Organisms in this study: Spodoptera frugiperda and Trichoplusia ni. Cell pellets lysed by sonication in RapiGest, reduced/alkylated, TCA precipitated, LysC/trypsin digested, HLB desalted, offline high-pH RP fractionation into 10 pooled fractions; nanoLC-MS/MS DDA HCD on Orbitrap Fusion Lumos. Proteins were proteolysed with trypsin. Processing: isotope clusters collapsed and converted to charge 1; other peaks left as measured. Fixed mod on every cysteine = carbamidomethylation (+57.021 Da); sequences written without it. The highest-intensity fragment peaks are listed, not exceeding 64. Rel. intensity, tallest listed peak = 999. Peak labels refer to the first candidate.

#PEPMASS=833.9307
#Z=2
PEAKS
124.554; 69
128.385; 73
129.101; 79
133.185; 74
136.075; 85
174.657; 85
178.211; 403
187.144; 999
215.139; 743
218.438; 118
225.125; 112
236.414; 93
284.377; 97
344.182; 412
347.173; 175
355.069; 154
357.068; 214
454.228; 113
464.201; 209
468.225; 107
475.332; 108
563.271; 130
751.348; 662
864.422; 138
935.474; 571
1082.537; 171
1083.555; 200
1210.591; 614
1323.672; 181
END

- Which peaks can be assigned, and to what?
  y4 464.20
y5 563.27
y7 751.35
y8 864.42
y9 935.47
y10 1082.54
y12 1210.59
y13 1323.67
b2 215.14
b3 344.18
y1-18 129.10
a2 187.14
int GAFA 347.17

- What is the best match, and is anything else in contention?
  TLELGAFAISTVSDDK
Confidence in the match: 99%

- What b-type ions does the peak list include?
  b2 and b3.